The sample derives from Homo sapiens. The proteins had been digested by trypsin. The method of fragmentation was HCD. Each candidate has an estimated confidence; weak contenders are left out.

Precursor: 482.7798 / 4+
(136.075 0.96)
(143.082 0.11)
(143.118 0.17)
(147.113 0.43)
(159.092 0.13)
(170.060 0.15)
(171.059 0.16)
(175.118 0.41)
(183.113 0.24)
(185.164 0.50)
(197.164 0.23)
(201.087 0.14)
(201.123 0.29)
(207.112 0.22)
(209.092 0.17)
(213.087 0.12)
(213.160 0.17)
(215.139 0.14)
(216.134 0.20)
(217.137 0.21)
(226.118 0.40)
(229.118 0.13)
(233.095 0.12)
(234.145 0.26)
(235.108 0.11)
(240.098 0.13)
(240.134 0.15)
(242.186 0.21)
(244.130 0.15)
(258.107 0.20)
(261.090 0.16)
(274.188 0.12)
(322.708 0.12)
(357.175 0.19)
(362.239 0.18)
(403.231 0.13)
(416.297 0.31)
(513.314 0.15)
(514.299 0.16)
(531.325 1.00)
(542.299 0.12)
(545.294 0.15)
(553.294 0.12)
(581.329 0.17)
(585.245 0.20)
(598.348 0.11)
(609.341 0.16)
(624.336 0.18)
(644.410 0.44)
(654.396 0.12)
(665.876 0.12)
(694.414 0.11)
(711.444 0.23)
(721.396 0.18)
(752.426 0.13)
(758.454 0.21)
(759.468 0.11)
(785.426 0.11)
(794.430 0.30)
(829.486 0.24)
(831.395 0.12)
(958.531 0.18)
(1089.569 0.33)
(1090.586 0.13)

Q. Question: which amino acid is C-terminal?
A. Lysine, written K.

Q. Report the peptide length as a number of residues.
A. Residues: 16.

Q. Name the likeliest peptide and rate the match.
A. KLVEQLKMEANIDRIK - almost certain

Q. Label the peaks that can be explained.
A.
m/z 147.113: y(1)+
m/z 416.297: y(3)+
m/z 531.325: y(4)+
m/z 644.410: y(5)+
m/z 322.708: y(5)++
m/z 758.454: y(6)+
m/z 829.486: y(7)+
m/z 958.531: y(8)+
m/z 1089.569: y(9)+
m/z 545.294: y(9)++
m/z 609.341: y(10)++
m/z 665.876: y(11)++
m/z 794.430: y(13)++
m/z 242.186: b(2)+
m/z 598.348: b(5)+
m/z 711.444: b(6)+
m/z 513.314: y(4)-H2O+
m/z 514.299: y(4)-NH3+
m/z 721.396: y(12)-NH3++
m/z 785.426: y(13)-H2O++
m/z 581.329: b(5)-NH3+
m/z 694.414: b(6)-NH3+
m/z 357.175: int(VEQ)